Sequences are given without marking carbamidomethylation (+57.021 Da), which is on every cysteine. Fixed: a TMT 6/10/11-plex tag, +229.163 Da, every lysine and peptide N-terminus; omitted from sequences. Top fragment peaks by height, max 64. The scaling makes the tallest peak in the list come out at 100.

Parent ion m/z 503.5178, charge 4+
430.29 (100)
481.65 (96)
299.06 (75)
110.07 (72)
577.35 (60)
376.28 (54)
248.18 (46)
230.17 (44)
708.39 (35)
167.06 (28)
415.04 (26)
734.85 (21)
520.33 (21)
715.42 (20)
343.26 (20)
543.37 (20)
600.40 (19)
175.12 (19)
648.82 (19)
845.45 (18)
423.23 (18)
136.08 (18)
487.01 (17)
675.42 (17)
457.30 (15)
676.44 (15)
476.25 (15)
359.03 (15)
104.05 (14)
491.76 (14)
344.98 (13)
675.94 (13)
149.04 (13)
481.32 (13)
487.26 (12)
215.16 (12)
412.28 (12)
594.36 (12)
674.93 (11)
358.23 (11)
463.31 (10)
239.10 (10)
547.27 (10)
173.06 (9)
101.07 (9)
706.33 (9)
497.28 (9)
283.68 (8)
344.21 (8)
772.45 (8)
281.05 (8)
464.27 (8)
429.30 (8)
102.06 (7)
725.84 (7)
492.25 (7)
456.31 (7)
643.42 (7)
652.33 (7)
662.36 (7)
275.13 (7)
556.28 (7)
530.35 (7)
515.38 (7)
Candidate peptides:
  LSIGDGQQ[Deamidated]HHMGGSK [0.80]
  LSIGDGQ[Deamidated]QHHMGGSK [0.20]
Same sequence; the site is what is uncertain.
From protein: Fibrinogen gamma chain (Fgg, P02680); Organism: Rattus norvegicus
Fragment ions (first sequence):
101.07 imm(Q)
104.05 imm(M)
110.07 imm(H)
173.06 int(GD)
230.17 intact tag
275.13 int(HH)
343.26 b1
376.28 y1
412.28 b2-18
423.23 y6^2
430.29 b2
463.31 y2
491.76 y7^2
515.38 a3
520.33 y3
543.37 b3
547.27 y8-18^2
556.28 y8^2
577.35 y4
600.40 b4
648.82 y10^2
652.33 b10^2
706.33 y11^2
708.39 y5
715.42 b5
725.84 y12-18^2
734.85 y12^2
772.45 b6
845.45 y6

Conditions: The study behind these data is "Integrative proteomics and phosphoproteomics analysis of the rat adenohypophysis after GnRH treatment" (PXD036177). Source species: Rattus norvegicus. The sample: material: adenohypophysis; multiplexed conditions: negative control and GnRH (gonadorelin) treated. The peptides come from proteins digested with trypsin. Fragment spectra were generated by HCD and measured on Q Exactive HF.